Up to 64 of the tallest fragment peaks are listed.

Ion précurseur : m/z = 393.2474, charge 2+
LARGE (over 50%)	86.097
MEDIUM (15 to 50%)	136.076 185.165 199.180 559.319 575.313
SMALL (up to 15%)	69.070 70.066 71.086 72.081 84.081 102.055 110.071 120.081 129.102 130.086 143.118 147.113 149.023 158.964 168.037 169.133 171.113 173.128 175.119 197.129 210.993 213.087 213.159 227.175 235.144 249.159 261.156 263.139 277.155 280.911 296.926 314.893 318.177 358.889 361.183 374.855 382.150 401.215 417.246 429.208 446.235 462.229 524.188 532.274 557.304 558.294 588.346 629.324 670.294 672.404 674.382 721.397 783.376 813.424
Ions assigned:
mz,ion
147.11,y1 +K
261.16,y2 +N
318.18,y3 +G
446.24,y4 +Q
559.32,y5 +L
672.40,y6 +L
227.18,b2 +LL
129.10,y1-H2O
130.09,y1-NH3
429.21,y4-NH3
199.18,a2
84.08,imm. K-NH3
86.10,imm. L/I
Potential peptides:
- LLLQGNK	99%
Formula: C35H64N10O10
Calculated monoisotopic mass: 784.4807 Da
Mass error: -0.6 ppm
Explained intensity: 44%
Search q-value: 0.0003
From protein: Large ribosomal subunit protein uL13 (rpl13p, A0A060HEZ5)
Neutral mass: 784.480 Da
Stretches of unproven order: none

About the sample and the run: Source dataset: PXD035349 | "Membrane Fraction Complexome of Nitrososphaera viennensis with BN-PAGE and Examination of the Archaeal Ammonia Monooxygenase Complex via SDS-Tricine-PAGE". The biological material was derived from Nitrososphaera viennensis EN76. Recorded for this sample: strain: EN76; material: membrane fraction; medium: freshwater medium with ammonium chloride and pyruvate; setting: continuous bioreactor culture; extract: n-dodecyl-beta-D-maltoside solubilised membrane proteins, gel bands. Digestion protease: trypsin. Instrument | Q Exactive HF. The software merged each recognised isotope cluster into one peak at charge 1.